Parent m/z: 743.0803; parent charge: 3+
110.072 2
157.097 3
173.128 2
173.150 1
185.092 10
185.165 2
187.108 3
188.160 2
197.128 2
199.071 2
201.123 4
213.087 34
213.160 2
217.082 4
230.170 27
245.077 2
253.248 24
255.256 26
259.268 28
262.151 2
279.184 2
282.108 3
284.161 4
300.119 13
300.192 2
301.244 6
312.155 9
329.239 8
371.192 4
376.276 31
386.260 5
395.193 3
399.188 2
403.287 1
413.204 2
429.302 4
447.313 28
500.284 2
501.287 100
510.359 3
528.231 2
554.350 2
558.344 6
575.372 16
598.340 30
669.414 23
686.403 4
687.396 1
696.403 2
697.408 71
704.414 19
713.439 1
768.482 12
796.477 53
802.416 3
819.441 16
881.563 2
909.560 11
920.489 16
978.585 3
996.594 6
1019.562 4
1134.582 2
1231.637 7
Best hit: (+229.16)-VGDPVVISPDVTN(+0.98)EQAK(+229.16) (very strong)
Modified residues: a TMT 6/10/11-plex tag on the N-terminus, deamidation on N13 and a TMT 6/10/11-plex tag on K17 | Elemental formula: C92[13C]8H165N21[15N]2O33 | Monoisotopic mass: 2226.2149 Da | Precursor mass error: +1.9 ppm | Bond coverage: 16 of 16 | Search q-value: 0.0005 | Protein: thioredoxin-dependent peroxiredoxin (KIW84_072235, A0A9D4ZWX1) | Organism: Pisum sativum
Peak labels:
internal SP-CO 157.097
internal IS-CO 173.128
internal SP 185.092
internal VI-CO 185.165
internal PV 197.128
internal TN(+0.98)-H2O 199.071
internal IS 201.123
internal DP 213.087
internal VI 213.160
internal TN(+0.98) 217.082
intact tag 230.170
internal N(+0.98)E 245.077
internal SPD-H2O 282.108
internal SPD 300.119
internal VIS 300.192
a1+ 301.244
internal DPV 312.155
b1+ 329.239
y1+ 376.276
b2+ 386.260
internal SPDV 399.188
internal ISPD 413.204
y2-H2O+ 429.302
y2+ 447.313
b3+ 501.287
internal PDVTN(+0.98) 528.231
y3-NH3+ 558.344
y3+ 575.372
b4+ 598.340
a5+ 669.414
y4-H2O+ 686.403
b5+ 697.408
y4+ 704.414
a6+ 768.482
b6+ 796.477
y5-NH3+ 802.416
y5+ 819.441
a7+ 881.563
b7+ 909.560
y6+ 920.489
b8-H2O+ 978.585
b8+ 996.594
y7+ 1019.562
y8+ 1134.582
y9+ 1231.637

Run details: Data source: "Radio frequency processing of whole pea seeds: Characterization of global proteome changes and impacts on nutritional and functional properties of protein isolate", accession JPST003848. The sample under study is from Lathyrus oleraceus subsp. oleraceus. Sample details: material: seed protein isolate. The peptides result from digestion with trypsin. What were the spectra measured on? Q Exactive.